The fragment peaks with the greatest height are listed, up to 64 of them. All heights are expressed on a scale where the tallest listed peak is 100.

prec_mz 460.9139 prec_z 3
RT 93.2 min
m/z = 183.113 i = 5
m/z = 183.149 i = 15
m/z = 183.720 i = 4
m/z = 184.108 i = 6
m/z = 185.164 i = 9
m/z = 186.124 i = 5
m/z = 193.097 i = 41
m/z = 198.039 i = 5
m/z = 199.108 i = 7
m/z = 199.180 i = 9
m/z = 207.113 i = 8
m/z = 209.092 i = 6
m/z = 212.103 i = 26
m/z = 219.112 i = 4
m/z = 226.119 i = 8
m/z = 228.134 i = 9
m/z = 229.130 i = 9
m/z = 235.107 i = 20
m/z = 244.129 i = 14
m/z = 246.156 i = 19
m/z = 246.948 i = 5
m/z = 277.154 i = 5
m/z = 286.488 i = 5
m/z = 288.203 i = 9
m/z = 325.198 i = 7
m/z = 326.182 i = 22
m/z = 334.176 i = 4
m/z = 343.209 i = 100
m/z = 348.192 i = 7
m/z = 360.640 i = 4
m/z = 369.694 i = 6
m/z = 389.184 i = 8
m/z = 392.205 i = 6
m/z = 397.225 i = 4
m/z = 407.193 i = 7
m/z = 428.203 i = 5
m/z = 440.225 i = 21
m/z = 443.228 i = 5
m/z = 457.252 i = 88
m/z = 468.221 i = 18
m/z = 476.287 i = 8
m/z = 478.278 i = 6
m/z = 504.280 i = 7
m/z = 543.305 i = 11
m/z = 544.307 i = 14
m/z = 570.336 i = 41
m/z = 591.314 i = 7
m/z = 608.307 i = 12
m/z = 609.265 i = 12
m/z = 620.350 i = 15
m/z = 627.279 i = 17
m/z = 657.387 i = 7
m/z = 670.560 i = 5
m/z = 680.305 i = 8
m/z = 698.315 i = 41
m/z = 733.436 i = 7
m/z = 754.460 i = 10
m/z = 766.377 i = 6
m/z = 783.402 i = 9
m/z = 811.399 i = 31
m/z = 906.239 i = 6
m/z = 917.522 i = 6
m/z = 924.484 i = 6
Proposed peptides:
  GYDKYALLNPAR, confident, 99%
Modified residues: none | Monoisotopic mass: 1379.7197 Da | Explained intensity: 69% | Cleavages seen: 7 of 11 | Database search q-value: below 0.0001 | Taxon: Chlorobaculum tepidum | Observed mass: 1379.720 Da | Residues the ladder does not order: G1-K4, A11-R12
Peak identities: 246.156 y2 +AR, 343.209 y3 +P, 457.252 y4 +N, 229.130 y4(2+), 570.336 y5 +L, 754.460 y7 +AL, 917.522 y8 +Y, 627.279 b5, 698.315 b6 +A, 811.399 b7 +L, 924.484 b8 +L, 325.198 y3-18, 326.182 y3-17, 440.225 y4-17, 609.265 b5-18, 680.305 b6-18, 193.097 a2, 783.402 a7, 184.108 int. NP-28, 207.113 int. YA-28, 212.103 int. NP, 228.134 int. LN, 235.107 int. YA, 244.129 int. DK, 348.192 int. YAL, 407.193 int. YDK, 476.287 int. KYAL

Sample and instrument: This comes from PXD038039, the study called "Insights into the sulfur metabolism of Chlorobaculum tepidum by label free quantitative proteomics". Organism of origin: Chlorobaculum tepidum TLS. The sample: material: whole cell lysate; time: 40 hours post incubation. Protease: trypsin. Fragmentation type: HCD.